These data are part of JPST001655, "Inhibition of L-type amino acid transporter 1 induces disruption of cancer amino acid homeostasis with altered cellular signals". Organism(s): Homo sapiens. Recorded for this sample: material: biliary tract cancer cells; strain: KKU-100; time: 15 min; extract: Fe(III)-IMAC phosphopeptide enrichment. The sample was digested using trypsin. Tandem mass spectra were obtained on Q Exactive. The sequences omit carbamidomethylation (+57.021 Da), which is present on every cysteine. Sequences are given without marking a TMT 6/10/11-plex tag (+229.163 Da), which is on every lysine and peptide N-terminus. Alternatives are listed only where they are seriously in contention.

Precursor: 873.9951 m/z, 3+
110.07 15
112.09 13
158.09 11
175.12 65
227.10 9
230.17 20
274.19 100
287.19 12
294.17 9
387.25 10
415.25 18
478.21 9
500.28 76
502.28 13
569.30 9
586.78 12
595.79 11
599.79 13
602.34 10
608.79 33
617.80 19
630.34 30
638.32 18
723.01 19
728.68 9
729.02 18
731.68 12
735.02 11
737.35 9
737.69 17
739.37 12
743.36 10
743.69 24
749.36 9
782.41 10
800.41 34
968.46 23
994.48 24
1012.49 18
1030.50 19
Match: GQSQTSPDHRS(+79.97)DT(+79.97)S(+79.97)S(+79.97)PEVR
Confidence: 0.35
Also possible: GQSQTS(+79.97)PDHRS(+79.97)DTS(+79.97)S(+79.97)PEVR (confidence 0.20); GQSQTS(+79.97)PDHRSDT(+79.97)S(+79.97)S(+79.97)PEVR (confidence 0.10); GQSQTS(+79.97)PDHRS(+79.97)DT(+79.97)SS(+79.97)PEVR (confidence 0.10)
The peaks do not settle the modification site.
Measured neutral mass: 2618.963 Da
Assigned peaks (first sequence):
110.07,immonium H
112.09,immonium R-17
158.09,y1-17
175.12,y1
227.10,int(PE)
230.17,whole tag
274.19,y2
287.19,b1
294.17,int(HR)
387.25,a2
415.25,b2
500.28,y4
502.28,b3
569.30,y5-98
602.34,a4
630.34,b4
800.41,b6-18
1012.49,b8-18
1030.50,b8